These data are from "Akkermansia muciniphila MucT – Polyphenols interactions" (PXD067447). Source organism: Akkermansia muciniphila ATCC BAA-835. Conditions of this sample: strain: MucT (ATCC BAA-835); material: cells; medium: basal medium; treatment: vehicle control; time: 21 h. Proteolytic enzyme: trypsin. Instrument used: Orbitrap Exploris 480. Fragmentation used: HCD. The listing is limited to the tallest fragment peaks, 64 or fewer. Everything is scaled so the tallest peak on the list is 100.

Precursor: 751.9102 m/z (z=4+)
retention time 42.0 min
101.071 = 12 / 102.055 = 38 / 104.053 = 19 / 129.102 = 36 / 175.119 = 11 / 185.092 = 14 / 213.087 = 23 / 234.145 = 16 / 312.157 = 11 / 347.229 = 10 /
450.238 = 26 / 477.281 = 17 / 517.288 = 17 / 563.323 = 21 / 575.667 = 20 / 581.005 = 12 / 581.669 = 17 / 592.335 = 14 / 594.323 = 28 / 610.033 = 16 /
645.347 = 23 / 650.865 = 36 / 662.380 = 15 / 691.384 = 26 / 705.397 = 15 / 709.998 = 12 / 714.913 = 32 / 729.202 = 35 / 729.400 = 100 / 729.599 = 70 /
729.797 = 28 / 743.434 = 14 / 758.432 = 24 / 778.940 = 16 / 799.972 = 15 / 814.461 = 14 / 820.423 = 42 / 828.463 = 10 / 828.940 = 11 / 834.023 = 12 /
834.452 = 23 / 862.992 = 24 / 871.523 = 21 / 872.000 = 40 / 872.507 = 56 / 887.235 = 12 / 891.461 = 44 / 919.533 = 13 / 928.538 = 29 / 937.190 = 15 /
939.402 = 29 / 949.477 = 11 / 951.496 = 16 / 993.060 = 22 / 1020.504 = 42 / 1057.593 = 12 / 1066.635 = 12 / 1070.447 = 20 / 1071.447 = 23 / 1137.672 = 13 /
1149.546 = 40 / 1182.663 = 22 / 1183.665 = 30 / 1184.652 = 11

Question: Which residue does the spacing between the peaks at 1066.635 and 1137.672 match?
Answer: The difference is 71.037, which corresponds to alanine (A), residue mass 71.037.

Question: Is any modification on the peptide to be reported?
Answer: Negative.

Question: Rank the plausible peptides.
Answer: RIKQINEALAKYGIGSIEEAEQLCLSK 0.99

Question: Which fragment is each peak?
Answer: 101.071 -> imm(Q), 102.055 -> imm(E), 129.102 -> y1-H2O+, 234.145 -> y2+, 347.229 -> y3+, 450.238 -> y4+, 477.281 -> b8++, 563.323 -> y5+, 581.669 -> b16+++, 662.380 -> b18+++, 691.384 -> y6+, 705.397 -> b19+++, 714.913 -> b12++, 743.434 -> b13++, 799.972 -> b14++, 820.423 -> y7+, 862.992 -> b16-H2O++, 872.000 -> b16++, 872.507 -> b16++ isotope, 891.461 -> y8+, 919.533 -> b17-H2O++, 928.538 -> b17++, 993.060 -> b18++, 1020.504 -> y9+, 1057.593 -> b19++, 1066.635 -> b9+, 1137.672 -> b10+, 1149.546 -> y10+
Another precursor seems to contribute: HVLDSEEEMPDVLIQGWVR (3+), giving 175.119 -> y1+, 517.288 -> y4+, 645.347 -> y5+, 758.432 -> y6+, 939.402 -> b8+, 1070.447 -> b9+, 1182.663 -> y10+